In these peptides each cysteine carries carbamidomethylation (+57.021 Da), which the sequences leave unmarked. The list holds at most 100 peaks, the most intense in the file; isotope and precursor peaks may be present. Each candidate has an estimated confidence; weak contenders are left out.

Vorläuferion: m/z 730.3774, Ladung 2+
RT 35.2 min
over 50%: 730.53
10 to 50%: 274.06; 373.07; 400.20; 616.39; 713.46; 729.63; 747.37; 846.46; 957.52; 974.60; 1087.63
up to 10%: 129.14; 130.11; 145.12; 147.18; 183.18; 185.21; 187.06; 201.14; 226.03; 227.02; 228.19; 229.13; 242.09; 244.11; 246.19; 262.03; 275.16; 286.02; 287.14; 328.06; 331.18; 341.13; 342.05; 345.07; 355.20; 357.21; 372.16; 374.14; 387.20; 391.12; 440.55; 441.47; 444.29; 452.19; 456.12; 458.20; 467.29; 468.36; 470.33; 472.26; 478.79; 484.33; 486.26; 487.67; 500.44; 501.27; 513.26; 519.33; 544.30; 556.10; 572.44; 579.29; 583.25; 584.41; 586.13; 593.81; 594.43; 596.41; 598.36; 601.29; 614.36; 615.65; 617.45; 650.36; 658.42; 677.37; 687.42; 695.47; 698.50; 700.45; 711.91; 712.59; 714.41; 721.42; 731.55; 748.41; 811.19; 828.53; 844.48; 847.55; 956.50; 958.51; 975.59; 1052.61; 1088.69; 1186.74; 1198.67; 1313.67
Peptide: SGEVIQVMPKEDK (almost certain)
Share of listed intensity explained: 51%
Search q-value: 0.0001
Source protein: Large ribosomal subunit protein uL24 (rplX, A9W4S9)
Location: 22-34
Taxon: Methylorubrum extorquens
Neutral mass: 1458.740 Da
Stretches of unproven order: S1-G2
What each peak is: 274.06 b3 | 616.39 y5 | 373.07 b4 | 747.37 y6 | 713.46 b7 | 846.46 y7 | 1087.63 y9 | 974.60 y8 | 957.52 y8-NH3 | 486.26 b5 | 262.03 y2 | 1088.69 y9 isotope | 145.12 b2 | 355.20 b4-H2O | 721.42 p-H2O++ | 975.59 y8 isotope | 544.30 y9++ | 617.45 y5 isotope | 956.50 y8-H2O | 847.55 y7 isotope | 593.81 y10++ | 614.36 b6 | 958.51 y8-NH3 isotope | 598.36 y5-H2O | 246.19 a3 | 458.20 a5 | 129.14 y1-H2O | 468.36 b5-H2O | 748.41 y6 isotope | 391.12 y3 | 147.18 y1 | 501.27 y4-H2O | 478.79 y8-H2O++ | 596.41 b6-H2O | 1198.67 b11 | 1186.74 y10 | 844.48 b8 | 244.11 y2-H2O | 519.33 y4 | 714.41 b7 isotope | 658.42 y11++ | 1052.61 b10-NH3 | 828.53 y7-H2O | 1313.67 b12 | 695.47 b7-H2O

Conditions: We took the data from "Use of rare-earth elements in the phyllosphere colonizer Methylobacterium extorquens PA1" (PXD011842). This one is from Methylorubrum extorquens PA1. Recorded for this sample: strain: PA1; material: bacterial cells; setting: in planta (Arabidopsis thaliana phyllosphere). The digestion used trypsin. MS/MS on Orbitrap Fusion, fragmentation by HCD. Low-resolution MS/MS; allow 0.5 m/z on fragment masses.